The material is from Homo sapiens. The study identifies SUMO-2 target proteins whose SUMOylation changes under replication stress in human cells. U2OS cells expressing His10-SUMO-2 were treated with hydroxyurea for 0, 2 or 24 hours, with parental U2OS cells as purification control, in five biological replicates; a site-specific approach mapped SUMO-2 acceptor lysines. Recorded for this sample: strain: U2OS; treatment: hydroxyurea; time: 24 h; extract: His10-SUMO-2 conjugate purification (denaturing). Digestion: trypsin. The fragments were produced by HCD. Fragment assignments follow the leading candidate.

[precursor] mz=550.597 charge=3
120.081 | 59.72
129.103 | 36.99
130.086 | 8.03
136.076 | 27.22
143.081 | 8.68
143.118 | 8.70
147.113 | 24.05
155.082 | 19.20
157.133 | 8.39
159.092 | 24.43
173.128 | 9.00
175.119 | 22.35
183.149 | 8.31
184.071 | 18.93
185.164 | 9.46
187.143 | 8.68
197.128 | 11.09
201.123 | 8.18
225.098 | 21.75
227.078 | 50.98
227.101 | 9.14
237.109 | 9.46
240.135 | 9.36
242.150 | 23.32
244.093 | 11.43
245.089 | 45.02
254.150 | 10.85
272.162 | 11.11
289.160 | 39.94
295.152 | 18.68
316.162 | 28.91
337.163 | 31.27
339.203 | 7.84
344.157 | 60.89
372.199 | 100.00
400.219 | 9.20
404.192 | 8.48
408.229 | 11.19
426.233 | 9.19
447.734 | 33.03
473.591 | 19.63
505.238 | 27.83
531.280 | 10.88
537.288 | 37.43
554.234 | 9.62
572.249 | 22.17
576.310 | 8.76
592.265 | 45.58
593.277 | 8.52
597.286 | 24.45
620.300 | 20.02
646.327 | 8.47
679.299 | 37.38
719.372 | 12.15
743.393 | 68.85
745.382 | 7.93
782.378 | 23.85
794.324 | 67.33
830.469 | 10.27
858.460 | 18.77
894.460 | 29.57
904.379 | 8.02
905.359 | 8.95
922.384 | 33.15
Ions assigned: 794.324 y7 | 344.157 b3 | 227.078 b2-H2O | 592.265 y5 | 245.089 b2 | 289.160 y2 | 679.299 y6 | 922.384 y8 | 316.162 a3 | 505.238 y4 | 175.119 y1 | 272.162 internal-LTG | 254.150 internal-LTG-H2O | 400.219 internal-TGLQ | 905.359 y8-NH3 | 404.192 y3 | 904.379 y8-H2O
Rank 1: [+43.0058]-SNVLTGLQDSSTDNR [0.99]
Chemical formula: C64H108N22O29
Matched intensity: 36%
Protein: E3 SUMO-protein ligase CBX4 (CBX4, O00257)
Taxon: Homo sapiens
Stretches of unproven order: S1-N2, L4-L7